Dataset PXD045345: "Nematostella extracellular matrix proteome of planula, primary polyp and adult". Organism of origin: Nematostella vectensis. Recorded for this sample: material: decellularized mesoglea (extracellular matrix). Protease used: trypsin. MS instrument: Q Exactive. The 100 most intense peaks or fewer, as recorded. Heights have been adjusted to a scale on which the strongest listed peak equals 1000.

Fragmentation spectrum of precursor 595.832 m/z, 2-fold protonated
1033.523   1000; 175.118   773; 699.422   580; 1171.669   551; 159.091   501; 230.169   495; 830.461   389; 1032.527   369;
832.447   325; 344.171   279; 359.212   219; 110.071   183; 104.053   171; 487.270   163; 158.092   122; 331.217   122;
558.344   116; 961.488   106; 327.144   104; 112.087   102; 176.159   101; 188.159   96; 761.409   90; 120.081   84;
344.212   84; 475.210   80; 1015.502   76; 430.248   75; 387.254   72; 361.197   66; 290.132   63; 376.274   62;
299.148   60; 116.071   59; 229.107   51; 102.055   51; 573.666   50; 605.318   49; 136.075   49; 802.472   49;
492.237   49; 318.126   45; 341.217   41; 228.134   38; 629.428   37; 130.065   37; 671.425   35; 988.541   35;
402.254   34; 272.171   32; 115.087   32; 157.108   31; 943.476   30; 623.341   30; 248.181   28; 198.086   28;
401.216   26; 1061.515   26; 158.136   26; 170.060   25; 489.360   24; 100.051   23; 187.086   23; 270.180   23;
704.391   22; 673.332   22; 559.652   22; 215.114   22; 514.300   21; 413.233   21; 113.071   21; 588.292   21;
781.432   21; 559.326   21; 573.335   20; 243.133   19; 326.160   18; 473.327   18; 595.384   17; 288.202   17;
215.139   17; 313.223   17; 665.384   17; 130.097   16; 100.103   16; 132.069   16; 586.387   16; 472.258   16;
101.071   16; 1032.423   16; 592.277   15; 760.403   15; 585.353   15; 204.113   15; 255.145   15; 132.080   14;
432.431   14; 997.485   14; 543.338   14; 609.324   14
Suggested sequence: (tmt)-EAGVLMWR
Probability correct: 0.99
Also possible: none in contention
PTMs: a TMT 6/10/11-plex tag on the N-terminus | Formula: C51[13C]4H88N13[15N]O13S | Monoisotopic mass: 1189.6481 Da | Explained intensity: 54% | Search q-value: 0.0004 | Source protein: 2-oxoisovalerate dehydrogenase subunit alpha (NEMVEDRAFT_v1g183894, A7RZV6) | Taxon: Nematostella vectensis | Order not shown by the fragments: none
Fragment matches: 102.055 -> E immonium | 104.053 -> M immonium | 112.087 -> R-NH3 immonium | 157.108 -> y1-H2O | 158.092 -> y1-NH3 | 159.091 -> W immonium | 175.118 -> y1 | 228.134 -> internal-AGV | 230.169 -> whole tag | 270.180 -> internal-GVL | 290.132 -> internal-MW-CO | 318.126 -> internal-MW | 331.217 -> a1 | 341.217 -> internal-AGVL | 344.171 -> y2-NH3 | 359.212 -> b1 | 361.197 -> y2 | 402.254 -> a2 | 430.248 -> b2 | 475.210 -> y3-NH3 | 487.270 -> b3 | 492.237 -> y3 | 588.292 -> y4-NH3 | 605.318 -> y4 | 671.425 -> a5 | 699.422 -> b5 | 704.391 -> y5 | 761.409 -> y6 | 802.472 -> a6 | 830.461 -> b6 | 832.447 -> y7